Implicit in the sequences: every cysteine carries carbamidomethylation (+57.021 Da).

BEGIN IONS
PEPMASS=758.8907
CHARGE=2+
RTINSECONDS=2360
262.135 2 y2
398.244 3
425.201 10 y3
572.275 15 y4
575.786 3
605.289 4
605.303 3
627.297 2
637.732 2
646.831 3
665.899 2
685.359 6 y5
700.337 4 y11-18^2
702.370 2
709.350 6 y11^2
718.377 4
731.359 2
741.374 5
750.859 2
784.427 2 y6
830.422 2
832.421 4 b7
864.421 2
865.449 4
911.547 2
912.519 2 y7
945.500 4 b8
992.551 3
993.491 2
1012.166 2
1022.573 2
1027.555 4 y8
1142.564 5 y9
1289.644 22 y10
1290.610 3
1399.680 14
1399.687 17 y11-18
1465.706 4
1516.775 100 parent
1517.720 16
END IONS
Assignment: VQFDDKVIFYDK
Confidence in the match: confident
Elemental formula: C72H105N15O21 | Monoisotopic mass: 1515.7609 Da | Intensity explained: 68% | Bonds covered: 10 of 11 | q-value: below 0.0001 | From protein: Uncharacterized protein (D1632_12115, A0A3M7L8M7) | Observed mass: 1515.767 Da

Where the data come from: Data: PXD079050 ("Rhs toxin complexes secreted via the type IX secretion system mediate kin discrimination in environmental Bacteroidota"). Species of origin: Chryseobacterium nematophagum. Proteins were cut into peptides with trypsin. Measured on timsTOF HT.